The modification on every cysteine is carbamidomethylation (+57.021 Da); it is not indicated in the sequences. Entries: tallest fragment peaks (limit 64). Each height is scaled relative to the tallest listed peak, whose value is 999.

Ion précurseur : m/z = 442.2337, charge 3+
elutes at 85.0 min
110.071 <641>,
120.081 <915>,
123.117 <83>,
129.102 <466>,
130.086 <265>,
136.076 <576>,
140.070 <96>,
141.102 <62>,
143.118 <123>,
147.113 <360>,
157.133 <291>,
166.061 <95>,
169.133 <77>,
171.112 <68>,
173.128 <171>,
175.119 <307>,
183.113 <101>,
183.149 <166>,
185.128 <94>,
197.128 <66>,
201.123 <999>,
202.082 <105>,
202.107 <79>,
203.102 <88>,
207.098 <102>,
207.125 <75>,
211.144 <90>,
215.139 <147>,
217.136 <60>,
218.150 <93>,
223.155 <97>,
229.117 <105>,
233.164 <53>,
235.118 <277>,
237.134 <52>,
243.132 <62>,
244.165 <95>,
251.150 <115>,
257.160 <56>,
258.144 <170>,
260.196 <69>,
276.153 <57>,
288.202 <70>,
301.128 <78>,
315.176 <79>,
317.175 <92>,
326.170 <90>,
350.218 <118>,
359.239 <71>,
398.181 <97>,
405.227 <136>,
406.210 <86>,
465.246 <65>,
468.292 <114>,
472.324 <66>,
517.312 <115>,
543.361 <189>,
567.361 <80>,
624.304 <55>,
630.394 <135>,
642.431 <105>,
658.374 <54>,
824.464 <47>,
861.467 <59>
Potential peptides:
* QTPHPLDLFEK (strong)
Modifications: none | Matched intensity: 30% | Cleavages seen: 4 of 10 | Measured neutral mass: 1323.679 Da
Assigned peaks: 120.081 imm F; 110.071 imm H; 129.102 y(1)-H2O; 147.113 y(1); 130.086 y(1)-NH3; 258.144 y(2)-H2O; 326.170 y(5)^2+; 861.467 y(7); 276.153 y(2)

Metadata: Taxon: Schistosoma mansoni. Conditions of this sample: material: male posterior third (back end); time: adult, 45 days after mouse infection; sex: male. Peptides were generated by digestion with trypsin.